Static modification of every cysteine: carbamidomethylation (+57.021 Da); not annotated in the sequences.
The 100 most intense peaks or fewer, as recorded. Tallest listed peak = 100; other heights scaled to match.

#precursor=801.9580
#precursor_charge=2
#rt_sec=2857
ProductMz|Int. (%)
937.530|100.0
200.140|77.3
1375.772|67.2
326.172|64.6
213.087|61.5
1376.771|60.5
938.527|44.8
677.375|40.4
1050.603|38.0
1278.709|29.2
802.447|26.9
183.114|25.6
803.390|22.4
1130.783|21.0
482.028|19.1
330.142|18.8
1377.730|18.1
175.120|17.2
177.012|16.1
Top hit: NLPDIIFIQFLNR 99%
Formula: C76H119N19O19; Precursor mass error: +5.3 ppm; Share of listed intensity explained: 78%; Bonds covered: 6 of 12; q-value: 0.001; Measured neutral mass: 1601.901 Da
Interpreted peaks: 175.120 [y1] | 200.140 [a2] | 213.087 [internal PD] | 326.172 [internal LPD] | 677.375 [y5] | 937.530 [y7] | 938.527 [y7 M+1] | 1050.603 [y8] | 1278.709 [y10] | 1375.772 [y11] | 1376.771 [y11 M+1]

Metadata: The sample: organism: Plasmodium falciparum; strain: NF54; extract: streptavidin pull-down of biotinylated proteins; method: nanoLC-MS/MS Orbitrap Exploris 480 DDA positive mode. The enzyme used for digestion was trypsin. MS/MS fragmentation: HCD.